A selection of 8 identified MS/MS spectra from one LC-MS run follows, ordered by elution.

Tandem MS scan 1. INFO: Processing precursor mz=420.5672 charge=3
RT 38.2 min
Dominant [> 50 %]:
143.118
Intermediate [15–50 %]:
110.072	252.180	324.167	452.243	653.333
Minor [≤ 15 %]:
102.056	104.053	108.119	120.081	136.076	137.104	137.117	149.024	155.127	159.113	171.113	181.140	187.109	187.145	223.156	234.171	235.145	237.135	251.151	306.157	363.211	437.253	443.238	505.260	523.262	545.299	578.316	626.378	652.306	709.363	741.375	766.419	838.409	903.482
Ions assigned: 155.13 y1 +K[+8.0142]; 252.18 y2 +P; 653.33 y6; 766.42 y7 +I; 903.48 y8 +H; 452.24 y8 2+; 545.30 y10 2+ +SV; 171.11 b2 +GI; 137.12 y1-H2O; 234.17 y2-H2O; 363.21 y3-H2O; 443.24 y8-H2O 2+; 143.12 a2; 159.11 int. SV-CO; 187.11 int. SV; 223.16 int. HI-CO; 237.14 int. VH; 251.15 int. HI; 306.16 int. SVH-H2O; 324.17 int. SVH; 437.25 int. ISVH; 102.06 imm. E; 110.07 imm. H
Possible sequences:
#1 GISVHISNAEPK[+8.0142] [99%]
Molecular formula: C48[13C]6H90N14[15N]2O18
Monoisotopic mass: 1258.6761 Da
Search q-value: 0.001
Source protein: TAR DNA-binding protein 43 (TARDBP, Q13148)
Location: 252-263
Stretches of unproven order: G1-I2, S3-V4, S7-E10

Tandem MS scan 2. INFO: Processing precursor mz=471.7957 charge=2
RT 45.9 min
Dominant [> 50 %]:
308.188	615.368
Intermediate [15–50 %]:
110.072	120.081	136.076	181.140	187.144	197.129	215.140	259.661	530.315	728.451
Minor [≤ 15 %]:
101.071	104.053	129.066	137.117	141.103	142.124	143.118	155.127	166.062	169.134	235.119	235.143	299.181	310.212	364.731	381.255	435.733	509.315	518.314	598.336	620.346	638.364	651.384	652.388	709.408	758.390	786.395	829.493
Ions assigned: 181.14 y1 +R[+6.0201]; 381.26 y3 +SI; 518.31 y4 +H; 259.66 y4 2+; 615.37 y5 +P; 308.19 y5 2+; 728.45 y6 +L; 364.73 y6 2+; 829.49 y7 +T; 215.14 b2 +LT; 598.34 y5-NH3; 299.18 y5-H2O 2+; 197.13 b2-H2O; 310.21 b3-H2O; 187.14 a2; 235.12 int. PH; 110.07 imm. H
Possible sequences:
#1 LTLPHSIR[+6.0201] [99%]
Molecular formula: C36[13C]6H73N13O11
Monoisotopic mass: 941.5754 Da
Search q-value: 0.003
Source protein: Ribosomal L1 domain-containing protein 1 (RSL1D1, O76021)
Location: 82-89
Stretches of unproven order: S6-I7

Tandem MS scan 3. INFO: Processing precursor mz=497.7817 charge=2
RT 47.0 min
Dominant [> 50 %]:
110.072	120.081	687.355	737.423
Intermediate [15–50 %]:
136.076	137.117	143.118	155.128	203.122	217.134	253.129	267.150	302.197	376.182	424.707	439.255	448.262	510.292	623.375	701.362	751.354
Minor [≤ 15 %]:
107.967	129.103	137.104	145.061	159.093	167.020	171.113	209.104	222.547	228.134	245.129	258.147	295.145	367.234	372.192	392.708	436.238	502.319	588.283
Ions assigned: 155.13 y1 +K[+8.0142]; 302.20 y2 +F; 439.26 y3 +H; 510.29 y4 +A; 623.38 y5 +I; 737.42 y6 +N; 145.06 b2 +SG; 258.15 b3 +L; 372.19 b4 +N; 137.12 y1-H2O; 110.07 imm. H; 120.08 imm. F
Possible sequences:
#1 SGLNIAHFK[+8.0142] [99%]
Molecular formula: C39[13C]6H71N11[15N]2O12
Monoisotopic mass: 993.5487 Da
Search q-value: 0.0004
Source protein: Lanosterol 14-alpha demethylase (CYP51A1, Q16850)
Location: 167-175
Stretches of unproven order: S1-G2

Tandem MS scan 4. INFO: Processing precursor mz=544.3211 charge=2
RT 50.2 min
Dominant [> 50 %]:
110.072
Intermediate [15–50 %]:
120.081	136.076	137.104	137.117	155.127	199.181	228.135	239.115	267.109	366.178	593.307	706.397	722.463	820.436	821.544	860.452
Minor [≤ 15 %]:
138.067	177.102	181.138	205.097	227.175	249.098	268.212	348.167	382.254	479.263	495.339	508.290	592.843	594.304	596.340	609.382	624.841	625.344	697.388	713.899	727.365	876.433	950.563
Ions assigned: 155.13 y1 +K[+8.0142]; 268.21 y2 +L; 382.25 y3 +N; 495.34 y4 +I; 609.38 y5 +N; 722.46 y6 +I; 267.11 b2 +HE; 366.18 b3 +V; 479.26 b4 +I; 593.31 b5 +N; 706.40 b6 +I; 820.44 b7 +N; 137.12 y1-H2O; 249.10 b2-H2O; 348.17 b3-H2O; 239.12 a2; 228.14 int. IN; 110.07 imm. H
Possible sequences:
#1 HEVININLK[+8.0142] [99%]
Molecular formula: C42[13C]6H82N12[15N]2O14
Monoisotopic mass: 1086.6277 Da
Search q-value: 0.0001
Source protein: Glutathione S-transferase omega-1 (GSTO1, P78417)
Location: 49-57
Stretches of unproven order: H1-E2

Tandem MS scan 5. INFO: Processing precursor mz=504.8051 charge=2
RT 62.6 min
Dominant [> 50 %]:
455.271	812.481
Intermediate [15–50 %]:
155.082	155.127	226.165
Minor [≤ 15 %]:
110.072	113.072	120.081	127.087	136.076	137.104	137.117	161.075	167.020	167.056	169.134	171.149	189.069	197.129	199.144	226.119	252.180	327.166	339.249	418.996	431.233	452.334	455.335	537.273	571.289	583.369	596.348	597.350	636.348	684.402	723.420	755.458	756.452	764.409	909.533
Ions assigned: 155.13 y1 +K[+8.0142]; 226.17 y2 +A; 339.25 y3 +L; 452.33 y4 +L; 583.37 y5 +M; 755.46 y7 +AT; 812.48 y8 +G; 909.53 y9 +P; 455.27 y9 2+; 197.13 b2 +VP; 137.12 y1-H2O; 169.13 a2; 127.09 int. PG-CO; 155.08 int. PG; 226.12 int. PGA; 327.17 int. PGAT; 571.29 int. PGATML
Possible sequences:
#1 VPGATMLLAK[+8.0142] [99%]
Molecular formula: C39[13C]6H81N9[15N]2O12S
Monoisotopic mass: 1007.5929 Da
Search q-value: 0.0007
Source protein: Methylmalonate-semialdehyde/malonate-semialdehyde dehydrogenase [acylating], mitochondrial (ALDH6A1, Q02252)
Location: 214-223
Stretches of unproven order: A4-T5

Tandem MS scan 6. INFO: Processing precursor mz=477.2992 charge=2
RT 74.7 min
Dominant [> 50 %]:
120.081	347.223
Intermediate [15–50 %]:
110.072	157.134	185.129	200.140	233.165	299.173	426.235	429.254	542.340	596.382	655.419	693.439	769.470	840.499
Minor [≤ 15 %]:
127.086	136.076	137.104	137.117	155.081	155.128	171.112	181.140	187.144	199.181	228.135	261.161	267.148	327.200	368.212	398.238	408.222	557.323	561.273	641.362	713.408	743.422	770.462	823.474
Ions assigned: 181.14 y1 +R[+6.0201]; 429.25 y3 +FT; 542.34 y4 +L; 655.42 y5 +I; 769.47 y6 +N; 840.50 y7 +A; 185.13 b2 +LA; 299.17 b3 +N; 823.47 y7-NH3; 157.13 a2; 200.14 int. NI-CO; 228.14 int. NI; 233.17 int. LF-CO; 261.16 int. LF; 120.08 imm. F
Possible sequences:
#1 LANILFTR[+6.0201] [99%]
Molecular formula: C38[13C]6H74N12O11
Monoisotopic mass: 952.5801 Da
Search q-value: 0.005
Source protein: Retinol dehydrogenase 14 (RDH14, Q9HBH5)
Location: 222-229
Stretches of unproven order: F6-T7

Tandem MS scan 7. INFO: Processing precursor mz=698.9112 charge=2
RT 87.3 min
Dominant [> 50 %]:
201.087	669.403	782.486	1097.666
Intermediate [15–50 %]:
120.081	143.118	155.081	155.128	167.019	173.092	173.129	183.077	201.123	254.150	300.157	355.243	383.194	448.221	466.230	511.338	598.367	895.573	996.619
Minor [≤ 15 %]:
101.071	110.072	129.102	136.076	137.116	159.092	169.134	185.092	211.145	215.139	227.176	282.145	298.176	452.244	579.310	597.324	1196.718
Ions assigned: 155.13 y1 +K[+8.0142]; 355.24 y3 +SI; 511.34 y5 +GV; 598.37 y6 +S; 669.40 y7 +A; 782.49 y8 +I; 895.57 y9 +L; 996.62 y10 +T; 1097.67 y11 +T; 201.09 b2 +EA; 300.16 b3 +V; 137.12 y1-H2O; 183.08 b2-H2O; 282.15 b3-H2O; 383.19 b4-H2O; 597.32 b6-H2O; 173.09 a2; 173.13 int. VT-CO; 201.12 int. VT; 215.14 int. TL; 227.18 int. LI
Possible sequences:
#1 EAVTTLIASGVSIK[+8.0142] [99%]
Molecular formula: C55[13C]6H109N13[15N]2O21
Monoisotopic mass: 1395.8064 Da
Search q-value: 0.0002
Source protein: Calcium-transporting ATPase type 2C member 1 (ATP2C1, P98194)
Location: 554-567
Stretches of unproven order: E1-A2, G10-V11, S12-I13

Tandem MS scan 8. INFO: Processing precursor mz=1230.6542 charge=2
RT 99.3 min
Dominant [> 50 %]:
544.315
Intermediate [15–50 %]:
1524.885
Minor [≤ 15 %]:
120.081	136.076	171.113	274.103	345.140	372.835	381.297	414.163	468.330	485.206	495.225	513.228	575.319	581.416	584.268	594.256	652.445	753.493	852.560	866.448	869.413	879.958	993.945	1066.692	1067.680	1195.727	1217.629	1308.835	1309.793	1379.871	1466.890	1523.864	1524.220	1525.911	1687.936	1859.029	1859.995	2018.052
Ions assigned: 381.30 y3 +LIK[+8.0142]; 468.33 y4 +S; 581.42 y5 +I; 652.45 y6 +A; 753.49 y7 +T; 852.56 y8 +V; 1066.69 y10 +TL; 1195.73 y11 +E; 1308.84 y12 +I; 1379.87 y13 +A; 1466.89 y14 +S; 1859.03 y18; 171.11 b2 +AV; 513.23 b6-H2O; 584.27 b7-H2O; 274.10 int. SDA; 345.14 int. DASA; 136.08 imm. Y
Possible sequences:
#1 AVSDASAGDYGSAIETLVTAISLIK[+8.0142] [99%]
Molecular formula: C101[13C]6H178N24[15N]2O39
Monoisotopic mass: 2459.2886 Da
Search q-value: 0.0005
Source protein: Cleavage and polyadenylation specificity factor subunit 6 (CPSF6, Q16630)
Location: 432-456
Stretches of unproven order: A1-V2, S3-A7, G8-G11, T16-L17, L23-K25

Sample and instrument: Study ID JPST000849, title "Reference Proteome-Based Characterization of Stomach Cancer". Taxonomy: Homo sapiens. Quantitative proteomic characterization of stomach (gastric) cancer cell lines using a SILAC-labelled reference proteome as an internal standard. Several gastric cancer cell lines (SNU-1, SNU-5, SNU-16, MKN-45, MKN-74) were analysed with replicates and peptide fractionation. The sample: strain: SNU-1; material: cells; health: stomach cancer; fraction: fraction 7. Digestion was done with trypsin. MS2 spectra: HCD, acquired on Q Exactive.